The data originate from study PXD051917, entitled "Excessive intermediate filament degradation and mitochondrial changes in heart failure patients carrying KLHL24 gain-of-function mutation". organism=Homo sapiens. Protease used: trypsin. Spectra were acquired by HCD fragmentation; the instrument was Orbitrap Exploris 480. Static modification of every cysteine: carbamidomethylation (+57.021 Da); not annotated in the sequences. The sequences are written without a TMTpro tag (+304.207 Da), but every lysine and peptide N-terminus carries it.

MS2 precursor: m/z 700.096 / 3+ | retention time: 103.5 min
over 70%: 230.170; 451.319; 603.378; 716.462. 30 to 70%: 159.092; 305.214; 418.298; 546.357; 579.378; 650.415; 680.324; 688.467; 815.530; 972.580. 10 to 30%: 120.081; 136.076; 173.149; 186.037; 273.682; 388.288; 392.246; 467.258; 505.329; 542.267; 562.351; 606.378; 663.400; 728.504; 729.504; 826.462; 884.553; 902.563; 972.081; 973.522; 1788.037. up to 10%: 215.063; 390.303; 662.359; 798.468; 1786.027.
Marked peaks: 451.319 y1 +K, 392.246 b1 +S, 505.329 b2 +I, 606.378 b3 +T, 663.400 b4 +G, 826.462 b5 +Y, 973.522 b6 +F, 798.468 a5, 120.081 immonium F, 136.076 immonium Y, 305.214 intact tag
Suggested sequence: SITGYFLEKK [0.99]
PTMs: only the fixed ones
Chemical formula: C80[13C]21H163N15[15N]6O25
Matched intensity: 26%
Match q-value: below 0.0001
Protein: Titin (TTN, Q8WZ42)
Location: 19353-19362
Species: Homo sapiens
Neutral mass: 2097.266 Da
Order taken from the database: L7-K9